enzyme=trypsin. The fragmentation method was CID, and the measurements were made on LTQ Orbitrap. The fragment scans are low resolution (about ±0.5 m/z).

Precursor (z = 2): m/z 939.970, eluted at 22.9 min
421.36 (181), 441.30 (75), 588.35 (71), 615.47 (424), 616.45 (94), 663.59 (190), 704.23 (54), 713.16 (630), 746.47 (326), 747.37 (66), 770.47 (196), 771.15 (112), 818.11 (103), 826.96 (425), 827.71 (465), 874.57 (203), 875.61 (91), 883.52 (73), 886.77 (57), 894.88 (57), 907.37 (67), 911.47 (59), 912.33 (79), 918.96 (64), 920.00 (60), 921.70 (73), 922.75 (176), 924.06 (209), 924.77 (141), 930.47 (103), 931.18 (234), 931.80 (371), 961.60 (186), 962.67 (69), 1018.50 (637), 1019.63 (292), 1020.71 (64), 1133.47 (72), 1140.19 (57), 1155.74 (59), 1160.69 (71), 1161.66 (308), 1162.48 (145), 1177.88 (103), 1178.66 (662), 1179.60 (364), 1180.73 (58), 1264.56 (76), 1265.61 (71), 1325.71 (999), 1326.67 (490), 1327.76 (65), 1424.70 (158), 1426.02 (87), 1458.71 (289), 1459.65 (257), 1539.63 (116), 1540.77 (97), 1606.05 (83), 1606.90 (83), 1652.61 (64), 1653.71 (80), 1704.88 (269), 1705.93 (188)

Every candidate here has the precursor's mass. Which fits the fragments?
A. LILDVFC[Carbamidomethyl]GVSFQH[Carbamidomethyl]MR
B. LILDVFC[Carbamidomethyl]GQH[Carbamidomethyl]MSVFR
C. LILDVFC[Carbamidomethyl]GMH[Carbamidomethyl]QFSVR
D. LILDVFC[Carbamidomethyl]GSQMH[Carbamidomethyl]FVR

D, namely LILDVFC[Carbamidomethyl]GSQMH[Carbamidomethyl]FVR. The b and y ions that match come to 14 for A, 16 for B, 15 for C and 22 for D.

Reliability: 90%
Interpreted peaks:
1325.71	y10
1178.66	y9
1018.50	y8
713.16	y11²⁺
1326.67	y10 13C
826.96	y13²⁺
615.47	y4
1179.60	y9 13C
746.47	y5
1019.63	y8 13C
1458.71	b12
1704.88	b14
1459.65	b12 13C
931.18	precursor-H2O²⁺
874.57	y6
770.47	y12²⁺
663.59	y10²⁺
1705.93	b14 13C
961.60	y7
421.36	y3
1424.70	y11
818.11	y13-H2O²⁺
616.45	y4 13C
875.61	y6 13C
883.52	y14²⁺
1160.69	y9-H2O
962.67	y7 13C
747.37	y5 13C